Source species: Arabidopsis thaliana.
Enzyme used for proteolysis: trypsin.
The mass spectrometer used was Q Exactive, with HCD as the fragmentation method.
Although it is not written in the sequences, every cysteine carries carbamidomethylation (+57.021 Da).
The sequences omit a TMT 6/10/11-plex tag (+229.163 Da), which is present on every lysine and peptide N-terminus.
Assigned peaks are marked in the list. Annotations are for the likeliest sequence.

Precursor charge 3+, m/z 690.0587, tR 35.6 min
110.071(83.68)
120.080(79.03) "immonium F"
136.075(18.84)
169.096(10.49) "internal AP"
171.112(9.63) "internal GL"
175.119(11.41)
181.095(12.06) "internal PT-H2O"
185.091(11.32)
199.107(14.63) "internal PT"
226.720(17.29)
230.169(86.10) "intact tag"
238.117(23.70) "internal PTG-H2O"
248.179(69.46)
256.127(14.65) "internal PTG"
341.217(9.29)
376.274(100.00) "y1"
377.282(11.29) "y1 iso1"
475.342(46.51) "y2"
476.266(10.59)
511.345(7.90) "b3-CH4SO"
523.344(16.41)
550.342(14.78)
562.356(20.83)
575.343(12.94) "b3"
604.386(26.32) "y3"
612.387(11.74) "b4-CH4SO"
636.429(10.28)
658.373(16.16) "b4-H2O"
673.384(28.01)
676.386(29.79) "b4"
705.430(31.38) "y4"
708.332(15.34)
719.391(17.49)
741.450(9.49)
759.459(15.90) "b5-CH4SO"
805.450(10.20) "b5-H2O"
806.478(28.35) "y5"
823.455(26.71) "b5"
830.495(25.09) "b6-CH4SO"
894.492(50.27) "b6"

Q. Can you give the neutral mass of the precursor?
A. 2067.154 Da, the result of (m/z minus 1.00728) times 3.

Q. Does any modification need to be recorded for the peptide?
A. Affirmative: oxidation on M1.

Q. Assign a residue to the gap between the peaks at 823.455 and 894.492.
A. The gap is 71.037, which matches alanine (A), residue mass 71.037.

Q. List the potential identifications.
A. M[+15.9949]VVTFAPTGLTTEVK (confidence 99%)

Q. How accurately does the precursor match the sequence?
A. The calculated m/z is 690.0637, so the error is -7.2 ppm.

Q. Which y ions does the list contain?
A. y1, y2, y3, y4 and y5.

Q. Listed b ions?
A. b3, b4, b5 and b6.